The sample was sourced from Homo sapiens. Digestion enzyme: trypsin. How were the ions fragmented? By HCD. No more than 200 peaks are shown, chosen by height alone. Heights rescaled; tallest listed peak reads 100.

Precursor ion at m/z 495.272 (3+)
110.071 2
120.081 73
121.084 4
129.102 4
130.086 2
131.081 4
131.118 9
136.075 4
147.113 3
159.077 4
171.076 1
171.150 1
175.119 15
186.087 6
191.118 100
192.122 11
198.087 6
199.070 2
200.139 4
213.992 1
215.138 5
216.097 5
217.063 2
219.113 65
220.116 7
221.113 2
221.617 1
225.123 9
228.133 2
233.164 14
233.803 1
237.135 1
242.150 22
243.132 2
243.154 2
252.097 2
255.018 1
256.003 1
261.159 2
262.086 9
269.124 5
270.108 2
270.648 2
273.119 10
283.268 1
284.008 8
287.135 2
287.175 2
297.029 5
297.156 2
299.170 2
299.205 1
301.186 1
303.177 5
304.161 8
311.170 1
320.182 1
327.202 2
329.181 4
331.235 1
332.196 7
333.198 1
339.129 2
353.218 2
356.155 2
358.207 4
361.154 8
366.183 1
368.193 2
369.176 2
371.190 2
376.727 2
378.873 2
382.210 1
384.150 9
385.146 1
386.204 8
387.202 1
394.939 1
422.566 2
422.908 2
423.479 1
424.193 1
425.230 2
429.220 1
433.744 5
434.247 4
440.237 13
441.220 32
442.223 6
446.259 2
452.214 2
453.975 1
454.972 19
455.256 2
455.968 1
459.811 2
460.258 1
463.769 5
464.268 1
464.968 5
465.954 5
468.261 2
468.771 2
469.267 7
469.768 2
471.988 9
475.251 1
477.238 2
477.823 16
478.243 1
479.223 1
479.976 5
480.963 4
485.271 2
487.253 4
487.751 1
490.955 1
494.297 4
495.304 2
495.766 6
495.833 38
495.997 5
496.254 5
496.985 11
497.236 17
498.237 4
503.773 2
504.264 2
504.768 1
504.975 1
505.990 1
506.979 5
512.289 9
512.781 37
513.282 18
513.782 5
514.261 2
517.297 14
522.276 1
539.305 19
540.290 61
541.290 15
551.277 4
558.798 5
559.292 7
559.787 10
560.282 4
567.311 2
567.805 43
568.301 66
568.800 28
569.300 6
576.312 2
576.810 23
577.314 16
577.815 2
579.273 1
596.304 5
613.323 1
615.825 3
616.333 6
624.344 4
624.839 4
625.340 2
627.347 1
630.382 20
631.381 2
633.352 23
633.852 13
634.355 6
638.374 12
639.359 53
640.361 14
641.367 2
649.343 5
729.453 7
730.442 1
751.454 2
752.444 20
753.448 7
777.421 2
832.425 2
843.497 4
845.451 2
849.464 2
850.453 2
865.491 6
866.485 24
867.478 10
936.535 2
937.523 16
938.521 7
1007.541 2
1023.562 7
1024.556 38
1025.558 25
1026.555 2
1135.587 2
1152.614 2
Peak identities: y1 +R 175.119 | y2 +Q(+0.98) 304.161 | y3 +H 441.220 | y3^2 221.113 | y4 +V 540.290 | y4^2 270.648 | y5 +V 639.359 | y5^2 320.182 | y6 +L 752.444 | y6^2 376.727 | y7 +N 866.485 | y7^2 433.744 | y8 +A 937.523 | y8^2 469.267 | y9 +S 1024.556 | y9^2 512.781 | y10 +Q 1152.614 | y10^2 576.810 | y11^2 +I 633.352 | b2 +AF 219.113 | b3 +I 332.196 | b4 +Q 460.258 | b8 845.451 | y2-NH3 287.135 | y3-NH3 424.193 | y4-H2O 522.276 | y7-NH3 849.464 | y7-NH3^2 425.230 | y9-H2O^2 503.773 | y9-NH3^2 504.264 | y10-NH3 1135.587 | y10-H2O^2 567.805 | y10-NH3^2 568.301 | y11-H2O^2 624.344 | y11-NH3^2 624.839 | a2 191.118 | int. SA-CO 131.081 | int. SA 159.077 | int. AN 186.087 | int. QS-H2O 198.087 | int. NL-CO 200.139 | int. QS 216.097 | int. NL 228.133 | int. FI-CO 233.164 | int. VH 237.135 | int. IQ 242.150 | int. FI 261.159 | int. SAN 273.119 | int. ANL 299.170 | int. IQS-H2O 311.170 | int. NLV 327.202 | int. IQS 329.181 | int. SANL 386.204 | H immonium 110.071 | F immonium 120.081 | F immonium iso1 121.084 | a2 iso1 192.122 | b2 iso1 220.116 | int. IQ iso1 243.154 | b3 iso1 333.198 | y7^2 iso1 434.247 | y3 iso1 442.223 | y8^2 iso1 469.768 | y9-NH3^2 iso1 504.768 | y9^2 iso1 513.282 | y9^2 iso2 513.782 | y4 iso1 541.290 | y10-NH3^2 iso1 568.800 | y10-NH3^2 iso2 569.300 | y10^2 iso1 577.314 | y10^2 iso2 577.815 | y11-NH3^2 iso1 625.340 | y11^2 iso1 633.852 | y11^2 iso2 634.355 | y5 iso1 640.361 | y5 iso2 641.367 | y6 iso1 753.448 | y8 iso1 938.521 | y9 iso1 1025.558 | y9 iso2 1026.555
Call: AFIQSANLVVHQ(+0.98)R
Probability correct: 99%
PTMs: deamidation on Q12
Elemental formula: C66H106N20O19
Monoisotopic mass: 1482.7943 Da
Share of listed intensity explained: 67%
Cleavages seen: 11 of 12
Source protein: Zinc finger protein 35 (ZNF35, P13682)
Position in protein: 258-270
Taxon: Homo sapiens